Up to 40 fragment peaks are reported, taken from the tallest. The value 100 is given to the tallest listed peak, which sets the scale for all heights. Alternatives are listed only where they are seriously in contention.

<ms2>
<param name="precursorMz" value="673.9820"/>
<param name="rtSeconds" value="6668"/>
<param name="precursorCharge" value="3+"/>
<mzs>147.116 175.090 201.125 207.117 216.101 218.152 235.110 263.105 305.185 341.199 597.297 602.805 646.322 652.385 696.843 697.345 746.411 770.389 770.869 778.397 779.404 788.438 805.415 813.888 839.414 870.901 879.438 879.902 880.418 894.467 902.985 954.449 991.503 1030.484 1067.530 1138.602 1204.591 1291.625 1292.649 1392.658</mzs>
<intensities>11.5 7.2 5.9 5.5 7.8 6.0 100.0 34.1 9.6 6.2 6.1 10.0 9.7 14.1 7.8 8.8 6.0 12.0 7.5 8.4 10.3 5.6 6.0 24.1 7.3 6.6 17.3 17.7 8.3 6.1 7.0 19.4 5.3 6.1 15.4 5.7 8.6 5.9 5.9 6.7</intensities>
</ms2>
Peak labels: 147.116 y1 +K, 218.152 y2 +A, 305.185 y3 +S, 597.297 y5 +YE, 839.414 y7 +EL, 954.449 y8 +D, 1067.530 y9 +I, 1204.591 y10 +H, 602.805 y10 2+, 1291.625 y11 +S, 646.322 y11 2+, 1392.658 y12 +T, 696.843 y12 2+, 770.389 y13 2+ +F, 813.888 y14 2+ +S, 263.105 b2 +DF, 201.125 y2-NH3, 870.901 y15-NH3 2+, 235.110 a2, 697.345 y12 2+ iso1
Possible sequences:
#1 DFMSFTSHIDELYESAK, probability 99%
Mods: none; Chemical formula: C90H130N20O31S; Theoretical neutral mass: 2018.8932 Da; Error: +15.3 ppm; Intensity explained: 66%; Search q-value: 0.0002; Species: Homo sapiens; Measured neutral mass: 2018.924 Da; Residues the ladder does not order: D1-F2, E11-L12, Y13-E14

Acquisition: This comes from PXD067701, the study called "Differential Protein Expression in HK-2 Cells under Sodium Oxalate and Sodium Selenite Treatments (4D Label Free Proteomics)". In terms of species, the sample is from Homo sapiens. Experimental condition: strain: HK-2; material: cells; treatment: sodium oxalate. Proteins were subjected to digestion with trypsin. Spectra were recorded on Q Exactive using HCD fragmentation.